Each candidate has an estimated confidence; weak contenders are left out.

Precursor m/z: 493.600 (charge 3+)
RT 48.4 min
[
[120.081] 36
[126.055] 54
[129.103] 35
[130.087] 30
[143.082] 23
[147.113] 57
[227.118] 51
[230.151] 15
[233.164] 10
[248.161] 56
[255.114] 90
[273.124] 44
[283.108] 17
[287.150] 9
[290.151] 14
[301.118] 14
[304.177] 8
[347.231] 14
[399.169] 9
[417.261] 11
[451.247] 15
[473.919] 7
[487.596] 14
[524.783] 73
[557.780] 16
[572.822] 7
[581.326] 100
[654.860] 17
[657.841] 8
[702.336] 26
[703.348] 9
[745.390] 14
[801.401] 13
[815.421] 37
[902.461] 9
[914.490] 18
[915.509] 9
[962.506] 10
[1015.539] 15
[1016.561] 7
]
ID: (ac)-QFLFRPWDVTK (very strong, 99%)
Monoisotopic mass: 1477.7718 Da; Intensity explained: 57%; Species: Homo sapiens; Neutral mass: 1477.778 Da
Ion assignments:
[
[120.081] 36 [immonium F]
[126.055] 54 [?]
[129.103] 35 [y1-H2O]
[130.087] 30 [y1-NH3]
[143.082] 23 [a1]
[147.113] 57 [y1]
[227.118] 51 [?]
[230.151] 15 [y2-H2O]
[233.164] 10 [?]
[248.161] 56 [y2]
[255.114] 90 [?]
[273.124] 44 [?]
[283.108] 17 [?]
[287.150] 9 [?]
[290.151] 14 [a2]
[301.118] 14 [b2-NH3]
[304.177] 8 [internal FR]
[347.231] 14 [y3]
[399.169] 9 [internal PWD]
[417.261] 11 [internal LFR]
[451.247] 15 [y7++]
[473.919] 7 [?]
[487.596] 14 [parent-H2O+++]
[524.783] 73 [y8++]
[557.780] 16 [b8-H2O++]
[572.822] 7 [?]
[581.326] 100 [y9++]
[654.860] 17 [y10++]
[657.841] 8 [b10-H2O++]
[702.336] 26 [?]
[703.348] 9 [?]
[745.390] 14 [y6]
[801.401] 13 [?]
[815.421] 37 [?]
[902.461] 9 [?]
[914.490] 18 [?]
[915.509] 9 [?]
[962.506] 10 [?]
[1015.539] 15 [?]
[1016.561] 7 [?]
]

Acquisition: Species of origin: Homo sapiens. Protein digestion was performed with trypsin. The fragments were produced by HCD.